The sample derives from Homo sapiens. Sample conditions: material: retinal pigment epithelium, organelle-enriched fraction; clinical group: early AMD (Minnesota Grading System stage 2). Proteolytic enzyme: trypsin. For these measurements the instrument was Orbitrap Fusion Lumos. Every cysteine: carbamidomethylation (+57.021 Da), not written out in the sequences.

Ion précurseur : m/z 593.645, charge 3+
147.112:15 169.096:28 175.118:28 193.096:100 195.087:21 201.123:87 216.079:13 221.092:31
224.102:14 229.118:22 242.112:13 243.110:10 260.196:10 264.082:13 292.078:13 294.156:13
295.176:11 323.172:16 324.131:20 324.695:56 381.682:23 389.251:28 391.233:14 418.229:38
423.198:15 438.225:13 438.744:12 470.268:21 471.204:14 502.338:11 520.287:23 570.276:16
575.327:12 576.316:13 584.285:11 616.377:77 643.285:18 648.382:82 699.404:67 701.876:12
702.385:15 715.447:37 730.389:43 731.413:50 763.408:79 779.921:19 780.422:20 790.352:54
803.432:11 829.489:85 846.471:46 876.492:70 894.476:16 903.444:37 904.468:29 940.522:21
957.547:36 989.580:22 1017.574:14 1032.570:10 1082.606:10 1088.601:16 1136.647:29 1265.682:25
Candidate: GYVGHEFILDTRPFK
Match probability: 0.99
Modified residues: none
Theoretical neutral mass: 1777.9152 Da
Backbone bonds with an ion: 11 of 14
Taxon: Homo sapiens
Stretches of unproven order: G1-Y2, T11-R12, P13-F14
Fragment assignments: 147.112 y(1); 193.096 a(2); 221.092 b(2); 294.156 internal VGH; 324.131 internal GHE; 324.695 y(5)²⁺; 391.233 y(3); 423.198 internal VGHE; 438.744 y(7)²⁺; 520.287 y(13)³⁺; 643.285 b(6); 648.382 y(5); 701.876 y(11)²⁺; 730.389 y(12)²⁺; 763.408 y(6); 779.921 y(13)²⁺; 780.422 y(13)²⁺ iso1; 790.352 b(7); 876.492 y(7); 903.444 b(8); 989.580 y(8); 1136.647 y(9); 1265.682 y(10)
Apparently also in the isolation window: DLQNVNITLR, 2+, precursor 593.33. Ions: 175.118 y(1); 229.118 b(2); 389.251 y(3); 616.377 y(5); 715.447 y(6); 829.489 y(7); 957.547 y(8)